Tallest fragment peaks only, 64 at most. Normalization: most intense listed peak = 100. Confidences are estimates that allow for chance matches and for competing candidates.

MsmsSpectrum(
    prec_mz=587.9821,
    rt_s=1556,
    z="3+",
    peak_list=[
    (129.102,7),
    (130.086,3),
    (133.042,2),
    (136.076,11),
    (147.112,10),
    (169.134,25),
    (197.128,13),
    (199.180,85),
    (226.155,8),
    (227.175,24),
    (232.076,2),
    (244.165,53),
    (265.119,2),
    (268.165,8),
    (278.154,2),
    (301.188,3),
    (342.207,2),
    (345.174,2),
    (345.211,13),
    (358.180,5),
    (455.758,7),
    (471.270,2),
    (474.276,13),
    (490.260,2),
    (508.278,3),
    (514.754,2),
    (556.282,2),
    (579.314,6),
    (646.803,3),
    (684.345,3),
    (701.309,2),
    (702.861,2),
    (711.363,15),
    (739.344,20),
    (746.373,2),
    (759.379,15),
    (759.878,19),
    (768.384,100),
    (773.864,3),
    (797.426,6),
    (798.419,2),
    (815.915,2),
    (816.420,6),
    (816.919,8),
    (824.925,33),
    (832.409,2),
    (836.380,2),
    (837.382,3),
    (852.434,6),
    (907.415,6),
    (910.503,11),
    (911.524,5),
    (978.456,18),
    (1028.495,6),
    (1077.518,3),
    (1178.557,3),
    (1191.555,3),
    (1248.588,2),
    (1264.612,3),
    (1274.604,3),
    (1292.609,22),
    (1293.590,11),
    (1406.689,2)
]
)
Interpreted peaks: 768.38 y13²⁺; 199.18 a2; 244.17 y2; 824.93 y14²⁺; 227.18 b2; 739.34 y6; 759.88 y13-H2O²⁺+i; 711.36 y12²⁺; 759.38 y13-H2O²⁺; 345.21 y3; 910.50 b8; 136.08 imm Y; 147.11 y1; 226.16 y2-H2O; 816.92 y14-NH3²⁺+i; 129.10 y1-H2O; 455.76 b8²⁺; 852.43 y7; 579.31 y5; 816.42 y14-NH3²⁺; 358.18 NSR internal; 508.28 y4; 130.09 y1-NH3; 815.92 y14-H2O²⁺; 232.08 C[Carbamidomethyl]A internal; 471.27 LNSR internal; 490.26 y4-H2O; 265.12 YT internal; 133.04 imm C(cam)
Top candidate: LLNSRPTQIC[Carbamidomethyl]AYTPK - 99%
Precursor error: +0.1 ppm; Matched intensity: 72%; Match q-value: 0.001; Stretches of unproven order: S4-Q8

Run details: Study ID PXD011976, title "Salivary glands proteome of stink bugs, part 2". The sample was prepared from Nezara viridula. Experimental condition: material: salivary glands; sex and stage: mature female; extract: soluble protein extract, trypsin digest. Proteins were digested with trypsin. The instrument was Q Exactive Plus.